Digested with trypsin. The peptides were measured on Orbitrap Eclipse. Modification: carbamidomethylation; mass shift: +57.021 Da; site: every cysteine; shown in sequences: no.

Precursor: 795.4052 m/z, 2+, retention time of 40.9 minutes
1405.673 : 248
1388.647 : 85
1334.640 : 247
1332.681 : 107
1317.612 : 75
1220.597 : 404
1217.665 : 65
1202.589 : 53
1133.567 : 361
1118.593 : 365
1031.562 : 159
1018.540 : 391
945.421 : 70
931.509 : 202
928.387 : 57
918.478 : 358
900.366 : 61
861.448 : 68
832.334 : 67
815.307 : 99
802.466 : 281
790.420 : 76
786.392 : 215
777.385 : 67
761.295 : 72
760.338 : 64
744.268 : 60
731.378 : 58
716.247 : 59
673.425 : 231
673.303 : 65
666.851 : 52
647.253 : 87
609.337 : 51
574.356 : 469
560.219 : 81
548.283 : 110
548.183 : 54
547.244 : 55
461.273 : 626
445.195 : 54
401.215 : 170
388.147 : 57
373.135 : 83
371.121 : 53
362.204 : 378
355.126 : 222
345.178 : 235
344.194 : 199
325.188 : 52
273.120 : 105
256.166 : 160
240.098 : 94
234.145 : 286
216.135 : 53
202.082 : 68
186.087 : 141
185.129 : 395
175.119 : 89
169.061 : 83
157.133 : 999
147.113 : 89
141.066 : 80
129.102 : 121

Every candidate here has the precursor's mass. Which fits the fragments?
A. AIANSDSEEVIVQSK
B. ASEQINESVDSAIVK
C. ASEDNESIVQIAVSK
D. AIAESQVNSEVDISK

Choice A (AIANSDSEEVIVQSK). The b and y ion matches total 15 for A, 1 for B, 3 for C and 7 for D.

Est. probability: 99%
Matched peaks: 157.13 = a(2), 461.27 = y(4), 574.36 = y(5), 1220.60 = y(11), 185.13 = b(2), 1018.54 = y(9), 362.20 = y(3), 1133.57 = y(10), 234.15 = y(2), 802.47 = y(7), 1405.67 = y(13), 1334.64 = y(12), 345.18 = y(3)-NH3, 673.43 = y(6), 931.51 = y(8), 344.19 = y(3)-H2O, 256.17 = b(3), 186.09 = internal AN, 129.10 = y(1)-H2O, 273.12 = internal ANS, 147.11 = y(1), 1388.65 = y(13)-NH3, 1317.61 = y(12)-NH3, 202.08 = internal NS, 900.37 = b(9)-NH3, 388.15 = internal ANSD, 445.20 = internal SEEV, 1202.59 = y(11)-H2O, 216.14 = y(2)-H2O